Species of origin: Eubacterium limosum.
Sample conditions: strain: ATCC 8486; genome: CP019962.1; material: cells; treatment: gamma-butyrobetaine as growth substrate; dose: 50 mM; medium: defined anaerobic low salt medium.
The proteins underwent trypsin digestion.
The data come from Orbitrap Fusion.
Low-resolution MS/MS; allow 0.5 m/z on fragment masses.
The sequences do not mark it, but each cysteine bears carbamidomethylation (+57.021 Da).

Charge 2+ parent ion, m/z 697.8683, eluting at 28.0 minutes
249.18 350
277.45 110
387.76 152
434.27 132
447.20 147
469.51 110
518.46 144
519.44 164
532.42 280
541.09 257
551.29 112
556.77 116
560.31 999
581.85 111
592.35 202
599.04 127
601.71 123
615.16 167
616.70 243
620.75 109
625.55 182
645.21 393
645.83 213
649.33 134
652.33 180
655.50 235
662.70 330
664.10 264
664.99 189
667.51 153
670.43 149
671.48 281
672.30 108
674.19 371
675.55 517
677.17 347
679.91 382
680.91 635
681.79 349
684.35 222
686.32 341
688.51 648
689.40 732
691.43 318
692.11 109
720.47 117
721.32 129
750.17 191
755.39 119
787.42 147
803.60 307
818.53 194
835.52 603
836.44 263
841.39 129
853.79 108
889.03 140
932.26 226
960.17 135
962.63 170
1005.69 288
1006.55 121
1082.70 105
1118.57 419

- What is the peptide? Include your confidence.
  * YILGIDQGTTGTR, 99%

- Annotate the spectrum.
  y4 = 434.27; y6 = 592.35; y7 = 720.47; y8 = 835.52; y10 = 1005.69; y11 = 1118.57; y12++ = 616.70; b2 = 277.45; b4 = 447.20; b6 = 675.55; b7 = 803.60; y5-NH3 = 518.46; y8-NH3 = 818.53; a2 = 249.18; a5 = 532.42; p-H2O++ = 688.51; y8 iso1 = 836.44; y10 iso1 = 1006.55

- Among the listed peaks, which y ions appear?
  y4, y6, y7, y8, y10, y11 and y12.